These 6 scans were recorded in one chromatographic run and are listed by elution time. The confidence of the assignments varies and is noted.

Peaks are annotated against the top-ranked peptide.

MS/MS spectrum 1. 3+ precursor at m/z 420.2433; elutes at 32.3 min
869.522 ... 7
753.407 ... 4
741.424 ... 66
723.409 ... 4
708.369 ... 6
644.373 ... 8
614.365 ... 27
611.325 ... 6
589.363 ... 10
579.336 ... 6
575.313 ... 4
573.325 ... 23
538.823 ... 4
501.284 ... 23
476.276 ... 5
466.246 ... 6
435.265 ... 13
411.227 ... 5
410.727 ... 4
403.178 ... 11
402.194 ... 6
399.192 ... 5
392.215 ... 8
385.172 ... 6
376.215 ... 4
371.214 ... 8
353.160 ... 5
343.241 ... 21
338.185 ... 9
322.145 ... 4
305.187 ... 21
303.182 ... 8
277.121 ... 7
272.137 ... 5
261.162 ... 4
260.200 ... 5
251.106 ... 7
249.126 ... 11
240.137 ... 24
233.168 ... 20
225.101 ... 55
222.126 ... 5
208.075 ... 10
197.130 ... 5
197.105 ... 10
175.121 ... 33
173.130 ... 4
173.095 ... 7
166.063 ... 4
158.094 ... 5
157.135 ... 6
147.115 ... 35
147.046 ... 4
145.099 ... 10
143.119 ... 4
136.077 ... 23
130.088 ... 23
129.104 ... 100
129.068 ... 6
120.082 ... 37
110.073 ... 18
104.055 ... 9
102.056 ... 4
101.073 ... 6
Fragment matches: 129.104 -> y1-H2O | 741.424 -> y7 | 120.082 -> imm F | 147.115 -> y1 | 501.284 -> b4-NH3 | 573.325 -> y5 | 130.088 -> y1-NH3 | 343.241 -> y3 | 233.168 -> a2 | 435.265 -> y8++ | 371.214 -> y7++ | 644.373 -> y6 | 869.522 -> y8 | 399.192 -> internal PATE | 261.162 -> b2 | 102.056 -> imm E | 723.409 -> y7-H2O
Top candidate: IFEKPATEPVK
Probability correct: 99%

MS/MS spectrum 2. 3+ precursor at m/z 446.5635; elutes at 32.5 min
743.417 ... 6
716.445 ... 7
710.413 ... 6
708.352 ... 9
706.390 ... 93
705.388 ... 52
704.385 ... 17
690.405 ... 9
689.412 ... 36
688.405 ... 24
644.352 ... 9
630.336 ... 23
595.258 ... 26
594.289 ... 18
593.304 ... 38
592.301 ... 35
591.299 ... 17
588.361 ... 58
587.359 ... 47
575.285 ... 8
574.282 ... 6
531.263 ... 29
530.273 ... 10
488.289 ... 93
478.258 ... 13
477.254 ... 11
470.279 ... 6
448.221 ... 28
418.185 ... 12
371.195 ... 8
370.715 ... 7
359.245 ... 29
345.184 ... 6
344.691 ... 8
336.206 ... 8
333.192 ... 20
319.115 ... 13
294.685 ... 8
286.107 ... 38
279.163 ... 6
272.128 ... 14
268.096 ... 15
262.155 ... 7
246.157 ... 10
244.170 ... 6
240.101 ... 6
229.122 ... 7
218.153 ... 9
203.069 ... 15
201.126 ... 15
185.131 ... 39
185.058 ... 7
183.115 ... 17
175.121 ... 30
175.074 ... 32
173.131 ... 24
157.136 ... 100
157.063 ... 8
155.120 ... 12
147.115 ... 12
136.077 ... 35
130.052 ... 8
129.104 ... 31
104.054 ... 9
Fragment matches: 175.121 -> y1 | 531.263 -> b5 | 448.221 -> y4 | 595.258 -> y5 | 630.336 -> b6 | 333.192 -> y3 | 104.054 -> imm M | 262.155 -> y2 | 743.417 -> b7
Top candidate: MKDGVVIM(+15.99)N(+0.98)ASR
Probability correct: 90%

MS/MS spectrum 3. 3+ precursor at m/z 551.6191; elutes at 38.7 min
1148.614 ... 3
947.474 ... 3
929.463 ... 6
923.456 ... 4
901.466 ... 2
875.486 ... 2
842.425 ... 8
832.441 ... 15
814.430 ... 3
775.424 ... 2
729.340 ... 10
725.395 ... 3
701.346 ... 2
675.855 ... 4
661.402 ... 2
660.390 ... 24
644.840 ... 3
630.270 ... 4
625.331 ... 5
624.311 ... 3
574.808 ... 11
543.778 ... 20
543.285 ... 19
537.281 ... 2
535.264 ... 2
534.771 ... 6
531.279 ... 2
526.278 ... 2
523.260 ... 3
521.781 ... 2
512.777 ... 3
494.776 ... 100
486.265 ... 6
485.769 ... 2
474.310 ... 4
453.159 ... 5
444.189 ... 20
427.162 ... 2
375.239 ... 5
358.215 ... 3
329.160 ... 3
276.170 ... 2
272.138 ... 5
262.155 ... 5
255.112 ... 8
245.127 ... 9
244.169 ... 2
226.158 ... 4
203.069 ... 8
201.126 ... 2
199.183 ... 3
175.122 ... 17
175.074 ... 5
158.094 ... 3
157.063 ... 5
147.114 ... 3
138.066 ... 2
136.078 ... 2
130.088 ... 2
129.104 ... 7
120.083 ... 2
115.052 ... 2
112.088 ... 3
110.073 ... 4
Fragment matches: 574.808 -> y10++ | 203.069 -> b2 | 129.104 -> y1-H2O | 175.074 -> a2 | 625.331 -> y11++ | 923.456 -> y8 | 675.855 -> y12++ | 725.395 -> y13++ | 147.114 -> y1 | 523.260 -> y4 | 624.311 -> y5 | 1148.614 -> y10 | 526.278 -> y9++ | 130.088 -> y1-NH3 | 120.083 -> imm F
Top candidate: SDVTTPKGELTFNDK selected as M+1
Probability correct: 90%

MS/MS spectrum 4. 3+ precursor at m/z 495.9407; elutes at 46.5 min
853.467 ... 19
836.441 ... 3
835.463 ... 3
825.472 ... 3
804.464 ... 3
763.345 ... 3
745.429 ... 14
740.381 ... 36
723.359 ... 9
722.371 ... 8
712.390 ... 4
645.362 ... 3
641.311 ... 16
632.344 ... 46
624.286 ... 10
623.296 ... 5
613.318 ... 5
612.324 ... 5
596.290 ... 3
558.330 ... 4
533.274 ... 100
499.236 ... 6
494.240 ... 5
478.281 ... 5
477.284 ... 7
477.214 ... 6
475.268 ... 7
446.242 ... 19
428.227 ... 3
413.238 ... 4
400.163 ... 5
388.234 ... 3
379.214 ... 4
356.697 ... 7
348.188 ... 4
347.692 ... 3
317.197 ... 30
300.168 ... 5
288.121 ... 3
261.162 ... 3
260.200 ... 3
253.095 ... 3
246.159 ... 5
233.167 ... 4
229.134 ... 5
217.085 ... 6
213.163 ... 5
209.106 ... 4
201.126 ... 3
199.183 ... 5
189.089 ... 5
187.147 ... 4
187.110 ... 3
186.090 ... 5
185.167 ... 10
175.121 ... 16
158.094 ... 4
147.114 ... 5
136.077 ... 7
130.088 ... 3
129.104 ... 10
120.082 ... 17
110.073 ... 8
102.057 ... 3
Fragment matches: 533.274 -> y5 | 632.344 -> y6 | 740.381 -> b6 | 317.197 -> y3 | 853.467 -> b7 | 446.242 -> y4 | 120.082 -> imm F | 641.311 -> b5 | 175.121 -> y1 | 745.429 -> y7 | 624.286 -> b5-NH3 | 185.167 -> internal VL-CO | 723.359 -> b6-NH3 | 110.073 -> imm H | 722.371 -> b6-H2O | 217.085 -> internal SE | 477.214 -> b4-NH3 | 499.236 -> internal HDFV | 623.296 -> b5-H2O | 494.240 -> b4 | 300.168 -> y3-NH3 | 189.089 -> internal SE-CO | 400.163 -> internal HDF | 613.318 -> a5 | 213.163 -> internal VL | 246.159 -> y2 | 229.134 -> y2-NH3 | 158.094 -> y1-NH3 | 712.390 -> a6 | 379.214 -> b3 | 288.121 -> internal SEA | 836.441 -> b7-NH3 | 835.463 -> b7-H2O | 253.095 -> internal HD | 825.472 -> a7 | 187.110 -> internal VS | 102.057 -> imm E | 428.227 -> y4-H2O
Top candidate: QLHDFVLVSEAAR selected as M+1
Probability correct: 99%

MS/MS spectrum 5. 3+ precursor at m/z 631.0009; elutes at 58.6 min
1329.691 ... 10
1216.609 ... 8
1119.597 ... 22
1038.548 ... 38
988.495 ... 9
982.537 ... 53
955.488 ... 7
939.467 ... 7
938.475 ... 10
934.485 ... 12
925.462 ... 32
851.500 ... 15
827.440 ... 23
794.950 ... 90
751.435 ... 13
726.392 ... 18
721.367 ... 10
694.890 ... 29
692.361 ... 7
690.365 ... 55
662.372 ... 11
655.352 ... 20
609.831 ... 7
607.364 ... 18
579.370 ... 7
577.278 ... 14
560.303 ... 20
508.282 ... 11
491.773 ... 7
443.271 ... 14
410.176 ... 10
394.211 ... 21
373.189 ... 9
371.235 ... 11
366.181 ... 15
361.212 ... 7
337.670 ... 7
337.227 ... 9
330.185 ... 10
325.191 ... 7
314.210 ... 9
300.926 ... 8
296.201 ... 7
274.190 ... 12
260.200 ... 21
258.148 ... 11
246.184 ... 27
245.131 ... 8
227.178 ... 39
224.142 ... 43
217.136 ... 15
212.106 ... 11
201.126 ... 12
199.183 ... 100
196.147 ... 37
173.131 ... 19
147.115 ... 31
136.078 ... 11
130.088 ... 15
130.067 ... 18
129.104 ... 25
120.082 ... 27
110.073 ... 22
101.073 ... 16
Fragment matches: 690.365 -> b6 | 147.115 -> y1 | 120.082 -> imm F | 246.184 -> y2 | 129.104 -> y1-H2O | 827.440 -> y7 | 110.073 -> imm H | 394.211 -> b7++ | 655.352 -> y5 | 726.392 -> y6 | 101.073 -> imm Q | 130.088 -> y1-NH3 | 366.181 -> b3 | 577.278 -> b5 | 201.126 -> a2 | 934.485 -> b8 | 508.282 -> y4 | 662.372 -> a6 | 410.176 -> internal FFD | 938.475 -> y8-NH3 | 373.189 -> internal PFQ | 361.212 -> y3 | 325.191 -> internal PNL
Top candidate: LDHPNLPFQTAFFDVK selected as M+2
Probability correct: 99%

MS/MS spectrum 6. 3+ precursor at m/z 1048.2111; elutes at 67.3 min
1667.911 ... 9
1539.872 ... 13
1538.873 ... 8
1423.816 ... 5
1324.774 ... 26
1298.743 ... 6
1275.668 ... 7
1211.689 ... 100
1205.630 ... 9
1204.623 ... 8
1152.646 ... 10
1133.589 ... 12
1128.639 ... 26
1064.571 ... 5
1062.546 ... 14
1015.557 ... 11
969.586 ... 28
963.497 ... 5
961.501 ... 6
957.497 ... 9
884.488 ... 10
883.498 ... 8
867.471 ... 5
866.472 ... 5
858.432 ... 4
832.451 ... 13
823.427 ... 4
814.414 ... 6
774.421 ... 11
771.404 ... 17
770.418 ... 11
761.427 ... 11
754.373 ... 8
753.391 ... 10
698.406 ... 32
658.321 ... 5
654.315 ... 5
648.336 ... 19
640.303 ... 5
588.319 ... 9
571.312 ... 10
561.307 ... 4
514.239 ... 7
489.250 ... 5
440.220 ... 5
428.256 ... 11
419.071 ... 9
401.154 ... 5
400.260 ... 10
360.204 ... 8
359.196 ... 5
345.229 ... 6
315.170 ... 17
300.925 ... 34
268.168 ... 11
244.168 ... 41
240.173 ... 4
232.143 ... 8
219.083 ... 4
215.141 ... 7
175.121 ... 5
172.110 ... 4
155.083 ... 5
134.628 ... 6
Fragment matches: 648.336 -> y6 | 1062.546 -> y10 | 832.451 -> y8 | 1133.589 -> y11 | 761.427 -> y7 | 1205.630 -> y12 13C | 957.497 -> b8-NH3 | 1204.623 -> y12 | 232.143 -> y2 | 1275.668 -> y13 | 345.229 -> y3 | 961.501 -> y9 | 867.471 -> b16++ | 175.121 -> y1 | 858.432 -> b16-H2O++ | 561.307 -> y5 | 823.427 -> b15-NH3++
Top candidate: FSLIHQFTITTATNSAMAAATEALSTDLGR selected as M+3
Probability correct: 70%
Other possibilities: FSLIHQ(+0.98)FTITTATNSAMAAATEALSTDLGR selected as M+2 (confidence 10%); FSLIHQFTITTATN(+0.98)SAMAAATEALSTDLGR selected as M+2 (confidence 10%)

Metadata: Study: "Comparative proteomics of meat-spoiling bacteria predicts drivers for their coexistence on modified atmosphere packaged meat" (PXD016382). Recorded for this sample: material: bacterial cells; medium: meat simulation medium; time: exponential growth phase. The digest was prepared with trypsin. Spectra were acquired by HCD fragmentation; the instrument was Q Exactive HF-X.